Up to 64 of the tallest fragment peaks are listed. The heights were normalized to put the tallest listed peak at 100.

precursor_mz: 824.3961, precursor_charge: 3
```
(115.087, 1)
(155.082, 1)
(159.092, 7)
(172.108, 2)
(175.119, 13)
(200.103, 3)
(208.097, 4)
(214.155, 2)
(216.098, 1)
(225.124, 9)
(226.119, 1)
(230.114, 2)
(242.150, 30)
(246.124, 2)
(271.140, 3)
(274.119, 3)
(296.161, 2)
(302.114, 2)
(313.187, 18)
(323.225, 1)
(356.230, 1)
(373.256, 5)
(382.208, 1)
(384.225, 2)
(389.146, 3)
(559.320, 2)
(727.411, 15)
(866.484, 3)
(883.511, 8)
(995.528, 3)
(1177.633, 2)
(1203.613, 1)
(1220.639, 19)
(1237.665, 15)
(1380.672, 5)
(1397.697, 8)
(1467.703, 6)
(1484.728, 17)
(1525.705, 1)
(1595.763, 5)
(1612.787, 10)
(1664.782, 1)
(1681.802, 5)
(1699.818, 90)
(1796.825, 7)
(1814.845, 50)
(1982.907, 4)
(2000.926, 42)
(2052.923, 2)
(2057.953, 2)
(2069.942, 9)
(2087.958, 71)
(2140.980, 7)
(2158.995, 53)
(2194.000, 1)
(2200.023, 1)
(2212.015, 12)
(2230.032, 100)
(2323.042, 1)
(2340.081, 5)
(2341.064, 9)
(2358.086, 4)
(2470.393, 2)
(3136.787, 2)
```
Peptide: LQAASWDSQSC[Carbamidomethyl]PQERPAGEVVR
Confidence: secure
Formula: C103H163N33O36S
Calculated mass: 2470.1659 Da
Bond coverage: 16 of 21
Source protein: Modulator of VRAC current 1 (Mlc1, D4ABB2)
Protein's organism: Rattus norvegicus
Fragment assignments:
175.119	y1
373.256	y3
559.320	y5
727.411	y7
883.511	y8
1237.665	y11
1397.697	y12
1484.728	y13
1612.787	y14
1699.818	y15
1814.845	y16
2000.926	y17
2087.958	y18
2158.995	y19
2230.032	y20
2358.086	y21
242.150	b2
313.187	b3
384.225	b4
356.230	y3-NH3
866.484	y8-NH3
995.528	y9-NH3
1220.639	y11-NH3
1380.672	y12-NH3
1467.703	y13-NH3
1595.763	y14-NH3
1681.802	y15-H2O
1796.825	y16-H2O
1982.907	y17-H2O
2069.942	y18-H2O
2140.980	y19-H2O
2212.015	y20-H2O
2340.081	y21-H2O
2341.064	y21-NH3
225.124	b2-NH3
296.161	b3-NH3
214.155	a2
172.108	internal QA-CO
200.103	internal QA
216.098	internal SQ
226.119	internal PQ
230.114	internal AAS
246.124	internal SW-CO
271.140	internal QAA
274.119	internal SW
302.114	internal WD
389.146	internal SWD
159.092	imm(W)

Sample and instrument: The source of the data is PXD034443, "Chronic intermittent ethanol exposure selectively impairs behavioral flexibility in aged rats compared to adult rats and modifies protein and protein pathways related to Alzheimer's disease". Biological source: Rattus norvegicus. Recorded for this sample: material: hippocampus; time: young adult (8 weeks old at start); tmt mix: ethanol gavage and water gavage rats; fraction: 4. The proteins underwent trypsin digestion. Measurements were performed with Q Exactive HF as the instrument.